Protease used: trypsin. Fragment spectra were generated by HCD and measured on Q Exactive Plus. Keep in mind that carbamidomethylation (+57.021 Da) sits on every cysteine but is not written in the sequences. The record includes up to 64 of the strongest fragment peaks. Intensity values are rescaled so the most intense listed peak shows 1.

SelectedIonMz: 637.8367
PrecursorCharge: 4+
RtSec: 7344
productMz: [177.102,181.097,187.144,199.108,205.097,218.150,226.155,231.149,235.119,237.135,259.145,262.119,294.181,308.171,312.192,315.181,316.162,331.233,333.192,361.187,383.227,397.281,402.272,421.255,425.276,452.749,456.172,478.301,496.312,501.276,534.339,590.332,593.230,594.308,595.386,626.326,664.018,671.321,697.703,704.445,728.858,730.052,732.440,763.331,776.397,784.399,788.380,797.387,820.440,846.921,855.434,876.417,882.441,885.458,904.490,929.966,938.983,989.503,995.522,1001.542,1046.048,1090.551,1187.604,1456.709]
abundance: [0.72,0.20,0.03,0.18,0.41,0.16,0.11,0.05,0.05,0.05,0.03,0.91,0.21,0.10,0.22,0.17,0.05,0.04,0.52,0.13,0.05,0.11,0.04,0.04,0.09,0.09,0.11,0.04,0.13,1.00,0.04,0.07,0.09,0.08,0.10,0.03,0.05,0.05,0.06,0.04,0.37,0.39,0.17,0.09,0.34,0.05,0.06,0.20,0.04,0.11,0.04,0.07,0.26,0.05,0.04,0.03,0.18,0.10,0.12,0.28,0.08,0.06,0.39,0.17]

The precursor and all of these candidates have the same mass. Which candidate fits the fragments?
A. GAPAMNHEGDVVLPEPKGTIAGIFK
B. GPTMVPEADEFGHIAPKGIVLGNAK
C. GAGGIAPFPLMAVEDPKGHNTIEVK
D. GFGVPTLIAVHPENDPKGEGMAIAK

Option D: GFGVPTLIAVHPENDPKGEGMAIAK. Matched b and y ions: 2 for A, 2 for B, 1 for C and 24 for D.

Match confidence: secure
Ions assigned: a2 = 177.102; internal PT-H2O = 181.097; internal PT = 199.108; b2 = 205.097; y2 = 218.150; internal PK = 226.155; internal HP = 235.119; internal VH = 237.135; b3 = 262.119; internal PTL-H2O = 294.181; internal AVH = 308.171; internal PTL = 312.192; y3 = 331.233; a4 = 333.192; b4 = 361.187; internal LIAV = 397.281; y4 = 402.272; internal IAVH = 421.255; internal PTLI = 425.276; y9(2+) = 452.749; internal PEND = 456.172; internal PTLIA = 496.312; y10(2+) = 501.276; y6 = 590.332; internal PTLIAV = 595.386; y18(3+) = 626.326; y19(3+) = 664.018; y13-H2O(2+) = 671.321; y20(3+) = 697.703; y14(2+) = 728.858; y21(3+) = 730.052; y8 = 776.397; y15-H2O(2+) = 788.380; y15(2+) = 797.387; y16(2+) = 846.921; y17(2+) = 882.441; y9 = 904.490; y18(2+) = 938.983; y19(2+) = 995.522; y10 = 1001.542; y20(2+) = 1046.048; y14 = 1456.709